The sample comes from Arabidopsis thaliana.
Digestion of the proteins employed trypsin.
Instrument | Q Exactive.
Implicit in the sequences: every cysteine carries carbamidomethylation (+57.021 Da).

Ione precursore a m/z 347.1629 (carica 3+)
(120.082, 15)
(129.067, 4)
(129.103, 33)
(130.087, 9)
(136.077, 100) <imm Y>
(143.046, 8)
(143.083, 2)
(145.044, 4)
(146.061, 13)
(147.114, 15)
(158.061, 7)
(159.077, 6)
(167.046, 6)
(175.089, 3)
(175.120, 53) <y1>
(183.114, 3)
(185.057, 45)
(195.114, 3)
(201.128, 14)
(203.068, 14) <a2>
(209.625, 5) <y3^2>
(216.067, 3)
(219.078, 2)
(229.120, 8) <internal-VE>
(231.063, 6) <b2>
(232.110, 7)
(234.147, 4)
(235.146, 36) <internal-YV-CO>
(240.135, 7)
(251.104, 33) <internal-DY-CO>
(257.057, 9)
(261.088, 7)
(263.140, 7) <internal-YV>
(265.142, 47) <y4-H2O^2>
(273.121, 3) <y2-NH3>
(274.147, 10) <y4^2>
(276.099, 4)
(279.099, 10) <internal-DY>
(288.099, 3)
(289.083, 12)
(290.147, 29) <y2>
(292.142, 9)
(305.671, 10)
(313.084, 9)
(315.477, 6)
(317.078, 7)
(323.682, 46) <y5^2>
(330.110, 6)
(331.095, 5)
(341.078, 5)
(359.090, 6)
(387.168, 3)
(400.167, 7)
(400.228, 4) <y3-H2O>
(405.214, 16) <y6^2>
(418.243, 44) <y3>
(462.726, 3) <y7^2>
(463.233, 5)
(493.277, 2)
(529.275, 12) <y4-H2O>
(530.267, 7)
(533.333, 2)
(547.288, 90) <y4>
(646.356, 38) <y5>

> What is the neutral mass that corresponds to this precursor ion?
First m/z − 1.00728, then × 3: 1038.467 Da.

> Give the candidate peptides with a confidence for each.
DDYVEKDR - almost certain

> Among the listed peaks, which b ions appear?
b2.